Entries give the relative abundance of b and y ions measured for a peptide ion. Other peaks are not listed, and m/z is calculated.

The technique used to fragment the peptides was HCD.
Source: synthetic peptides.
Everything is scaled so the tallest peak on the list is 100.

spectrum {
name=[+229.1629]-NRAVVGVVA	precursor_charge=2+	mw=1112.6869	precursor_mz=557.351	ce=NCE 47
mass/charge  Relative intensity [%]  label
189.12  24  y2+
335.71  26  b4++
344.21  13  b1+
385.25  22  b5++
385.75  6  y8++
413.76  100  b6++
463.29  13  b7++
500.31  14  b2+
512.83  1  b8++
543.35  5  y6+
571.35  11  b3+
670.42  17  b4+
769.49  10  b5+
770.49  6  y8+
826.51  60  b6+
925.58  7  b7+
}

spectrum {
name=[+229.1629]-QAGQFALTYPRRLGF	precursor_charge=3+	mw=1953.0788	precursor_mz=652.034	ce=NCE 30
mass/charge  Relative intensity [%]  label
120.08  77  imm(F)
166.09  17  y1+
223.11  10  y2+
358.23  45  b1+
373.23  15  y6++
429.27  18  b2+
454.76  14  y7++
486.29  18  b3+
492.29  8  y4+
505.28  14  y8++
597.34  42  y10++
614.35  100  b4+
648.39  6  y5+
731.90  13  b11++
745.45  8  y6+
761.41  45  b5+
763.42  29  y13++
798.94  49  y14++
832.45  65  b6+
908.51  7  y7+
945.54  16  b7+
1009.56  8  y8+
1046.58  9  b8+
}

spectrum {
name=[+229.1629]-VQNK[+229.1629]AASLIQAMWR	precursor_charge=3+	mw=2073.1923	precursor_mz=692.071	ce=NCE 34
mass/charge  Relative intensity [%]  label
175.12  100  y1+
329.24  60  b1+
361.20  10  y2+
457.30  20  b2+
464.80  50  b4++
492.24  5  y3+
500.32  65  b5++
535.84  55  b6++
563.28  15  y4+
571.34  15  b3+
579.36  50  b7++
635.90  85  b8++
691.33  25  y5+
752.44  15  y11++
756.47  70  b10++
791.99  70  b11++
804.42  20  y6+
809.46  20  y12++
857.51  20  b12++
873.49  25  y13++
917.50  10  y7+
1004.53  20  y8+
1075.57  15  y9+
1146.61  10  y10+
}

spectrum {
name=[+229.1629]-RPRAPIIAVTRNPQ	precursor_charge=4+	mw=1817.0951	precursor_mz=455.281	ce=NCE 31
mass/charge  Relative intensity [%]  label
147.08  11  y1+
244.13  22  y2+
269.84  7  b5+++
307.54  30  b6+++
345.23  49  b7+++
357.70  4  y6++
358.17  3  y3+
368.91  64  b8+++
386.27  3  b1+
401.93  7  b9+++
404.26  2  b5++
460.80  99  b6++
487.65  23  b11+++
514.27  13  y4+
517.35  60  b7++
525.66  91  b12+++
552.86  100  b8++
558.02  3  b13+++
602.40  12  b9++
615.32  86  y5+
714.39  36  y6+
785.43  40  y7+
898.51  3  y8+
}

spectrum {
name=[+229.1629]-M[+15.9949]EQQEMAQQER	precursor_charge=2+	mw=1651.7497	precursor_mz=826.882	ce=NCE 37
mass/charge  Relative intensity [%]  label
175.12  100  y1+
304.16  11  y2+
377.21  15  b1+
432.22  13  y3+
506.25  8  b2+
560.28  14  y4+
631.32  25  y5+
634.31  8  b3+
762.37  51  b4+
891.41  40  b5+
1019.46  22  y8+
1022.45  12  b6+
1093.49  13  b7+
1147.52  47  y9+
1221.54  8  b8+
1276.56  51  y10+
}

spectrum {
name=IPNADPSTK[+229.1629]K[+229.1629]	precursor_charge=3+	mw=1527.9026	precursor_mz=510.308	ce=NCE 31
mass/charge  Relative intensity [%]  label
211.14  3  b2+
325.19  2  b3+
367.27  1  y2++
376.28  5  y1+
396.22  1  b4+
417.79  1  y3++
461.31  3  y4++
509.84  100  y5++
511.25  6  b5+
567.35  18  y6++
602.87  22  y7++
659.89  37  y8++
708.42  13  y9++
}

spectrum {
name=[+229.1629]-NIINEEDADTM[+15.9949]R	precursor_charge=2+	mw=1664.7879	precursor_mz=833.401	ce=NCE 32
mass/charge  Relative intensity [%]  label
175.12  44  y1+
322.15  2  y2+
344.21  92  b1+
423.20  65  y3+
457.30  100  b2+
538.23  2  y4+
570.38  76  b3+
609.27  44  y5+
684.42  31  b4+
724.29  8  y6+
813.47  41  b5+
853.34  8  y7+
942.51  30  b6+
982.38  5  y8+
1057.54  100  b7+
1096.42  11  y9+
1128.57  20  b8+
1209.51  12  y10+
1243.60  89  b9+
1322.59  6  y11+
1344.65  11  b10+
1491.68  4  b11+
}

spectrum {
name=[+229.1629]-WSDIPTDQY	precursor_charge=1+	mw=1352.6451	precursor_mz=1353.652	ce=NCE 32
mass/charge  Relative intensity [%]  label
416.25  7  b1+
503.28  4  b2+
618.31  100  b3+
623.27  8  y5+
731.39  29  b4+
828.45  2  b5+
929.49  2  b6+
1044.52  15  b7+
1172.58  2  b8+
}

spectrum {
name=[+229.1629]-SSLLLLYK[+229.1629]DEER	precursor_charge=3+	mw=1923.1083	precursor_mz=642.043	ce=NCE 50
mass/charge  Relative intensity [%]  label
175.12  75  y1+
304.16  43  y2+
317.20  28  b1+
404.23  79  b2+
433.20  36  y3+
517.32  100  b3+
548.23  7  y4+
630.40  73  b4+
743.49  26  b5+
856.57  6  b6+
905.49  2  y5+
1068.55  3  y6+
1181.64  3  y7+
1294.72  2  y8+
}

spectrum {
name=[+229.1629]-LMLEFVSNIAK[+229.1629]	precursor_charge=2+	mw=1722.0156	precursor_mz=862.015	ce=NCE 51
mass/charge  Relative intensity [%]  label
343.25  100  b1+
376.28  16  y1+
447.31  16  y2+
474.29  74  b2+
560.40  5  y3+
587.38  28  b3+
674.44  1  y4+
716.42  40  b4+
761.47  2  y5+
863.49  9  b5+
962.56  2  b6+
}

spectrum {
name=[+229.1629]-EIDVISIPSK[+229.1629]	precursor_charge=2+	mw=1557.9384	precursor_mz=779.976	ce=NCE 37
mass/charge  Relative intensity [%]  label
359.21  32  b1+
376.28  21  y1+
463.31  5  y2+
472.30  9  b2+
560.36  100  y3+
587.32  73  b3+
673.44  10  y4+
686.39  33  b4+
760.48  16  y5+
799.48  20  b5+
873.56  10  y6+
886.51  25  b6+
972.63  7  y7+
999.59  6  b7+
1087.66  3  y8+
1200.74  2  y9+
}

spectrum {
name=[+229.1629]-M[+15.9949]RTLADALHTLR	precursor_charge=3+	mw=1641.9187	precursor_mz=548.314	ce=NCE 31
mass/charge  Relative intensity [%]  label
175.12  74  y1+
263.66  12  y4++
267.16  8  b2++
288.20  7  y2+
317.68  4  b3++
320.20  5  y5++
355.72  8  y6++
374.22  4  b4++
389.25  14  y3+
409.74  6  b5++
413.23  3  y7++
448.75  3  y8++
467.25  80  b6++
502.77  11  b7++
505.29  3  y9++
526.31  67  y4+
559.32  14  b8++
627.84  15  b9++
633.87  16  y11++
639.39  14  y5+
678.37  19  b10++
710.43  100  y6+
734.91  15  b11++
825.46  11  y7+
896.49  10  y8+
1009.58  10  y9+
1110.63  9  y10+
1117.62  4  b8+
}

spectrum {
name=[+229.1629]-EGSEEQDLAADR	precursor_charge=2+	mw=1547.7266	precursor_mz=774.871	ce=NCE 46
mass/charge  Relative intensity [%]  label
175.12  100  y1+
290.15  9  y2+
359.21  22  b1+
361.18  7  y3+
416.23  12  b2+
432.22  11  y4+
503.27  20  b3+
545.30  53  y5+
632.31  40  b4+
660.33  4  y6+
761.35  24  b5+
788.39  4  y7+
889.41  7  b6+
917.43  4  y8+
1004.44  40  b7+
1117.52  2  b8+
1133.51  1  y10+
1190.53  4  y11+
}

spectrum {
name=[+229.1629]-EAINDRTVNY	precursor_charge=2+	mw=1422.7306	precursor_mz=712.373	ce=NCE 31
mass/charge  Relative intensity [%]  label
182.08  5  y1+
296.12  23  y2+
359.21  50  b1+
430.25  32  b2+
464.76  36  b6++
515.28  14  b7++
543.33  41  b3+
564.81  18  b8++
621.84  64  b9++
652.34  95  y5+
657.38  23  b4+
767.37  5  y6+
772.40  100  b5+
881.41  23  y7+
994.50  45  y8+
1065.53  73  y9+
1128.62  9  b8+
}